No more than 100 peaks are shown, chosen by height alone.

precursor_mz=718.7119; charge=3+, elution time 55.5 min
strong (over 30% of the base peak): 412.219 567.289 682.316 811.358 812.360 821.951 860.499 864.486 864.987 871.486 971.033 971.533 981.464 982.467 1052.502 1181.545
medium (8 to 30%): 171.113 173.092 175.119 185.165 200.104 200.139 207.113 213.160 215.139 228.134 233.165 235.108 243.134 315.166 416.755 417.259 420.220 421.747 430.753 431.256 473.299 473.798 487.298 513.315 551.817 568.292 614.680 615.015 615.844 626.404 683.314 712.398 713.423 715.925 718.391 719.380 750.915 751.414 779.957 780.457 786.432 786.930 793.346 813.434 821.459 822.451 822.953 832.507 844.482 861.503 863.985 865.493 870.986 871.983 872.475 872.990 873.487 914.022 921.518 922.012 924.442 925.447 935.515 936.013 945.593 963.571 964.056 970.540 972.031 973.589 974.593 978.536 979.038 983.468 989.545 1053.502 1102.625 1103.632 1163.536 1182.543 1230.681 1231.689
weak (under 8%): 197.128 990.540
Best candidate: KREVLSFIEAGLEDFSASR
Certainty: very high, 99%
Chemical formula: C95H152N26O31; Theoretical neutral mass: 2153.1117 Da; Precursor mass error: +1.0 ppm; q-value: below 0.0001; Taxon: Frankia alni; Observed mass: 2153.114 Da; Order taken from the database: K1-V4, S6-F7, S16-S18
Fragment assignments: 175.119 (y1); 420.220 (y4); 567.289 (y5); 682.316 (y6); 811.358 (y7); 924.442 (y8); 981.464 (y9); 1052.502 (y10); 1181.545 (y11); 513.315 (b4); 626.404 (b5); 860.499 (b7); 430.753 (b7++); 973.589 (b8); 487.298 (b8++); 1102.625 (b9); 551.817 (b9++); 1230.681 (b11); 615.844 (b11++); 793.346 (y7-H2O); 1163.536 (y11-H2O); 421.747 (b7-H2O++); 832.507 (a7); 945.593 (a8); 171.113 (internal GL); 185.165 (internal VL-CO); 207.113 (internal SF-CO); 213.160 (internal VL); 215.139 (internal IE-CO); 235.108 (internal SF); 243.134 (internal IE); 431.256 (b7++ isotope); 568.292 (y5 isotope); 683.314 (y6 isotope); 812.360 (y7 isotope); 861.503 (b7 isotope); 925.447 (y8 isotope); 974.593 (b8 isotope); 982.467 (y9 isotope); 983.468 (y9 2nd isotope); 1053.502 (y10 isotope); 1103.632 (b9 isotope); 1182.543 (y11 isotope); 1231.689 (b11 isotope)

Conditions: The sample was taken from Frankia alni ACN14a. Sample conditions: strain: ACN14a. The peptides come from proteins digested with trypsin. Mass spectrometer: Q Exactive.